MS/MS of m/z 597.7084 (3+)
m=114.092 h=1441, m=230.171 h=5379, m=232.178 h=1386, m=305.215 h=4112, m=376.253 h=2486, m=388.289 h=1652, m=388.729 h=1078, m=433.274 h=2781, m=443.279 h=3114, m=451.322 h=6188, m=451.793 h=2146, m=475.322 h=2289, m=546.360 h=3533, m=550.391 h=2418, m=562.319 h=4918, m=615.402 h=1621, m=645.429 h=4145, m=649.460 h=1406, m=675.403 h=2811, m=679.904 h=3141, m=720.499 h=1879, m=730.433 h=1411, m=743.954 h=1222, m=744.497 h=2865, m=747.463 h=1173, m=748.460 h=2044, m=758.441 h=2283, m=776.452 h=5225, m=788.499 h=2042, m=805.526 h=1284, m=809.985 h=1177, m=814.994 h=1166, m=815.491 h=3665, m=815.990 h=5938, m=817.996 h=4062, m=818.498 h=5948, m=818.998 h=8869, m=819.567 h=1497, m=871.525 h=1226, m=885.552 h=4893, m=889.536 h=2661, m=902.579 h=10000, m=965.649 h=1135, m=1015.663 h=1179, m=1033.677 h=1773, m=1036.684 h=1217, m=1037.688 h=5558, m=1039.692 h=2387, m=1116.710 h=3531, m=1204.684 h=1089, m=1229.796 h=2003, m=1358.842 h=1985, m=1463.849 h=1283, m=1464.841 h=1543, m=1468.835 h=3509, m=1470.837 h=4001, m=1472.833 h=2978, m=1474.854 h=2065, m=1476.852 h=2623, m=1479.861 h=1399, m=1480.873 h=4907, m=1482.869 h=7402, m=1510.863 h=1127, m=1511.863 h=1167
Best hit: [+304.2071]-QEITLPPTRK[+304.2071]
Chance of being right: 99%
Modified residues: a TMTpro tag on the N-terminus and a TMTpro tag on K10; Precursor mass error: +6.8 ppm; Explained intensity: 36%; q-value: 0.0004
Ion assignments:
ion	m/z
y5	902.579
y1	451.322
b4	776.452
b2	562.319
y5-17	885.552
whole tag	305.215
y7	1116.710
y5-17^2	443.279
b3	675.403
b1	433.274
b5	889.536
b4-18	758.441
y5^2	451.793
a4	748.460
y4-17	788.499
y8	1229.796
y9	1358.842
y8^2	615.402
y4	805.526
b5-18	871.525
y6	1015.663

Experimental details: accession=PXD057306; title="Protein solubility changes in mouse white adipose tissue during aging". This sample is of Mus musculus origin. Conditions of this sample: run type: fraction series; material: white adipose tissue; fraction: basic pH reverse phase fraction 34. Digestion enzyme: trypsin. The spectra come from Q Exactive HF, and fragmentation was by HCD.